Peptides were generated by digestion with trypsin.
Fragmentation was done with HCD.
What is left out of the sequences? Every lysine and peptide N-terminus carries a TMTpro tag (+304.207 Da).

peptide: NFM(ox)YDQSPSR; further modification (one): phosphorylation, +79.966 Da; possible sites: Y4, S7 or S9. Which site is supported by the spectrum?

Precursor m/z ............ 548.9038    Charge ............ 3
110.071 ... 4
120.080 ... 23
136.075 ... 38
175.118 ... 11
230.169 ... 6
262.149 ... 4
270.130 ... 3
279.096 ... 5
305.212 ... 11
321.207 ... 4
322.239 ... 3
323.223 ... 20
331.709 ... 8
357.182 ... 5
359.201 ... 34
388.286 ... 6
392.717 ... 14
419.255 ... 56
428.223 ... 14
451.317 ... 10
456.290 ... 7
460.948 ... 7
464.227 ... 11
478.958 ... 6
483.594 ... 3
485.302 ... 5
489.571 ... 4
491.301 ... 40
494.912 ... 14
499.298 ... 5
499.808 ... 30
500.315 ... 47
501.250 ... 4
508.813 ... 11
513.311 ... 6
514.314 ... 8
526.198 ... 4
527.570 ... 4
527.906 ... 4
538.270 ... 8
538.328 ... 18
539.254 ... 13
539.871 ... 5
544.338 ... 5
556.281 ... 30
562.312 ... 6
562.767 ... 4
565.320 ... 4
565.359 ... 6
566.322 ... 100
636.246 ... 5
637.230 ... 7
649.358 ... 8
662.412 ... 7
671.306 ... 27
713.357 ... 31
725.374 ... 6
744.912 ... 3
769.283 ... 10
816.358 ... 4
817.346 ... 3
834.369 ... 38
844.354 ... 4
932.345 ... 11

The evidence from y2 at 262.149 and y3 at 359.201 fits S7 and not S9. The ions y4 at 526.198 and y6 at 769.283 fit S7 and not Y4. The site is S7: NFM(ox)YDQS(ph)PSR.

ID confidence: near certain, 98%
Peak annotations: 566.322: b2; 419.255: b1; 834.369: y7-H3PO4; 136.075: immonium Y; 359.201: y3; 713.357: b3; 556.281: y5-H3PO4; 671.306: y6-H3PO4; 120.080: immonium F; 538.328: a2; 428.223: y4-H3PO4; 175.118: y1; 305.212: tag ion; 932.345: y7; 769.283: y6; 649.358: b3-CH4SO; 637.230: y5-NH3; 279.096: internal YD; 636.246: y5-H2O; 527.906: p-CH4SO^3 13C; 526.198: y4; 527.570: p-CH4SO^3; 262.149: y2